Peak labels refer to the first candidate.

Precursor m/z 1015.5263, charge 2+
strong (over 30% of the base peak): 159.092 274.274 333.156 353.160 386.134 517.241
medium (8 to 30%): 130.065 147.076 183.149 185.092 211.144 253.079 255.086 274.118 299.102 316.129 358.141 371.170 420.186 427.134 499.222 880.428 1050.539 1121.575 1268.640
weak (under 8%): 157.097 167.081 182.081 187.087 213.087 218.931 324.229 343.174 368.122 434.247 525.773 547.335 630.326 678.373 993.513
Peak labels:
y1+	182.081
b1+	434.247
b2+	547.335
b3+	678.373
b5+	880.428
b6+	993.513
b7+	1050.539
b8+	1121.575
b9+	1268.640
Potential peptides:
- [iTRAQ8plex]-EIMSDLGAFPIIAGEY (90%)
Mods: an iTRAQ 8-plex tag on the N-terminus
Formula: C86[13C]7H144N19[15N]O28S
Mass error: -0.2 ppm
Matched intensity: 10%
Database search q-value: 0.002
Protein match: Cathepsin D-like protein (C7M84_021052, A0A423SAG9)
Protein's organism: Penaeus vannamei
Measured neutral mass: 2029.038 Da
Peptide ends: one end was not made by the enzyme
Order not shown by the fragments: S4-D5, P10-E15

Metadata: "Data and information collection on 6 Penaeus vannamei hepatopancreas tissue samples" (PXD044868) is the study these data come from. Taxon: Penaeus vannamei. Recorded for this sample: material: hepatopancreas; treatment: white spot syndrome virus infection; time: 12 h post infection. Peptides were produced with trypsin as the protease. Mass spectrometer: Q Exactive HF.